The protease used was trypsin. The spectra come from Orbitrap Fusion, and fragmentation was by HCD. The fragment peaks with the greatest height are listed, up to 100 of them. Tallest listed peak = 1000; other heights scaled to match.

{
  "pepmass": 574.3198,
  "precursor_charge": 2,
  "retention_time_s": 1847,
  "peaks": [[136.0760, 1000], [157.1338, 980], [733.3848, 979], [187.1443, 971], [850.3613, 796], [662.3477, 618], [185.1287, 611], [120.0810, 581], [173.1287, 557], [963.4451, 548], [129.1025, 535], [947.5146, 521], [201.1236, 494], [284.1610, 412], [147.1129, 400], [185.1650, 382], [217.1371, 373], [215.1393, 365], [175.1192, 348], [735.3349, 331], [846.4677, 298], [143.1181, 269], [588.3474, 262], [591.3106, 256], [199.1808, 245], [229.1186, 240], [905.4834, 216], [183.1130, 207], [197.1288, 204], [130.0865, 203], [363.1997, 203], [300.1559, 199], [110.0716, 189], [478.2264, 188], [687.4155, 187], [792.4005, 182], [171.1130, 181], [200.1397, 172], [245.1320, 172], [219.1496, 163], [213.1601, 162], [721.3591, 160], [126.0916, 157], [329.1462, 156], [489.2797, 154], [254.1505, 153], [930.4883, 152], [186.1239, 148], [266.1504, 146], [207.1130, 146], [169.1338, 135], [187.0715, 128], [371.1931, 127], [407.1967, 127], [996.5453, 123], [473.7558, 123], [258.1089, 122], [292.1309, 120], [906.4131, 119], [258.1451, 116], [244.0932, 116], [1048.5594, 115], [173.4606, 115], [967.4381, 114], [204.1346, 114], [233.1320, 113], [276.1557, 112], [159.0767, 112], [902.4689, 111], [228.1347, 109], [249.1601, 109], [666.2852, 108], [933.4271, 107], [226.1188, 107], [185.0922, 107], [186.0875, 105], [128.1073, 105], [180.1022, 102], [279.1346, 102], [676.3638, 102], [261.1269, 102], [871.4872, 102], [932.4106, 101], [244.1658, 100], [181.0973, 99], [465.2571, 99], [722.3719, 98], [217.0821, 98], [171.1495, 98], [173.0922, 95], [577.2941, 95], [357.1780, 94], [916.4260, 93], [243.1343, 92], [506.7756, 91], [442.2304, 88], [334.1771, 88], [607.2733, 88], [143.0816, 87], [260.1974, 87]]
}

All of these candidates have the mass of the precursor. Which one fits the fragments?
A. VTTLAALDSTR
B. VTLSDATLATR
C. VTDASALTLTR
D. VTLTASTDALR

A (VTTLAALDSTR). The number of matched b and y ions is 10 for A, 4 for B, 4 for C and 6 for D.

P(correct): 99%
Labelled peaks:
175.12: y1
363.20: y3
478.23: y4
591.31: y5
662.35: y6
733.38: y7
846.47: y8
947.51: y9
1048.56: y10
201.12: b2
930.49: y9-NH3
465.26: y9-H2O²⁺
183.11: b2-H2O
284.16: b3-H2O
173.13: a2
300.16: int ALD
371.19: int AALD